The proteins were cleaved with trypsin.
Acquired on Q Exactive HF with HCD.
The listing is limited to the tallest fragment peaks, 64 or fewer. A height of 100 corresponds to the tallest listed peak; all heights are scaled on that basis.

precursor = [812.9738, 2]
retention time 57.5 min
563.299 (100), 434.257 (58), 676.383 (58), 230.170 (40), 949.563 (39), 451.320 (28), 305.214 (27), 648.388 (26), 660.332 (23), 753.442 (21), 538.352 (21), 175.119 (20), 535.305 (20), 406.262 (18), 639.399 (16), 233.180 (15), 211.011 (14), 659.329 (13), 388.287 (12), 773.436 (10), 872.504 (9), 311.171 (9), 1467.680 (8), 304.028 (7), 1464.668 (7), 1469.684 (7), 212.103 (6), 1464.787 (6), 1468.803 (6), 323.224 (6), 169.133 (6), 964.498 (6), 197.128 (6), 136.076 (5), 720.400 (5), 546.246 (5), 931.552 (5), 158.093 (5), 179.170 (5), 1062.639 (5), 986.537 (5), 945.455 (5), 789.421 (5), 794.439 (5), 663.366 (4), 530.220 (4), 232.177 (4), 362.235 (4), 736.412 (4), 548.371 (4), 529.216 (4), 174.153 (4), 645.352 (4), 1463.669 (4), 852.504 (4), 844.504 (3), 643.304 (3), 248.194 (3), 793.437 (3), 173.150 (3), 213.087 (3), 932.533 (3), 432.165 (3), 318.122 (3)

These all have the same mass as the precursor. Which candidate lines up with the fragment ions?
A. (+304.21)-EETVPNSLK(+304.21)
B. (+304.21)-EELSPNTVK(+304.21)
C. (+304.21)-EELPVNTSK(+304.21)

Best fit: C
Matches (b and y ions) = 4 for A, 6 for B and 12 for C.

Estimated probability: 0.99
Ions assigned: PV-28 internal at 169.133, PV internal at 197.128, intact tag at 305.214, PVN internal at 311.171, a1 at 406.262, b1 at 434.257, y1 at 451.320, a2 at 535.305, y2 at 538.352, b2 at 563.299, y3 at 639.399, a3 at 648.388, b3 at 676.383, y4-17 at 736.412, y4 at 753.442, b4 at 773.436, a5 at 844.504, y5 at 852.504, b5 at 872.504, y6-18 at 931.552, y6-17 at 932.533, y6 at 949.563, y7 at 1062.639